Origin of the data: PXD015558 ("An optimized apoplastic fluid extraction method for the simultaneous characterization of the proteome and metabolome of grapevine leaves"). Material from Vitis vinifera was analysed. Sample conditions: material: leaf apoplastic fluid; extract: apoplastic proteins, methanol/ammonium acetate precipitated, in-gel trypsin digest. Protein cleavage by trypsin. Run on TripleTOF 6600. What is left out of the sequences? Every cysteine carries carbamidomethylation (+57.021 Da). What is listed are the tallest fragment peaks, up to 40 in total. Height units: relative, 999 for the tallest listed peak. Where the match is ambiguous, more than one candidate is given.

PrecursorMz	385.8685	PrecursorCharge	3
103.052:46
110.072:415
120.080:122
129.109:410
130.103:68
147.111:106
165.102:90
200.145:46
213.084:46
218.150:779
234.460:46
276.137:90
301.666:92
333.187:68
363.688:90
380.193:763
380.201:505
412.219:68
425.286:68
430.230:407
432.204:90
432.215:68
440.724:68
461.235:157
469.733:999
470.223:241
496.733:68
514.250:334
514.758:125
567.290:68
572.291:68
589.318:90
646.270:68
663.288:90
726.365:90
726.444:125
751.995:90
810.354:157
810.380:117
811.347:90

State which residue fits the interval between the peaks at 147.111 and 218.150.
The spacing comes out at 71.039. That corresponds to alanine (A), residue mass 71.037.

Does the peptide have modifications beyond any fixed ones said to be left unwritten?
Modifications to report: none.

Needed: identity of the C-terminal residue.
Lysine [K].

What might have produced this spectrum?
KFQGQHPDAK
Certainty: 99%

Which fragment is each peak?
147.111 [y1], 218.150 [y2], 333.187 [y3], 430.230 [y4], 567.290 [y5], 440.724 [y8++], 514.250 [y9++], 461.235 [b4], 589.318 [b5], 726.365 [b6], 363.688 [b6++], 412.219 [b7++], 469.733 [b8++], 432.204 [y8-NH3++], 572.291 [b5-NH3], 496.733 [b9-NH3++], 380.193 [precursor-NH3+++], 213.084 [int(PD)], 276.137 [int(FQ)], 110.072 [immonium H], 120.080 [immonium F], 514.758 [y9++ iso1]

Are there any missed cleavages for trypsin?
Total missed: 1 (after K1).

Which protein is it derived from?
Kinesin-like protein (VitviT2T_021065, A0ABY9D5Z3), residues 698 to 707 (other genes whose proteins hold it: 2).

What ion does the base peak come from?
That's b8++ at m/z 469.733, in other words the first 8 residues (KFQGQHPD), charge 2+.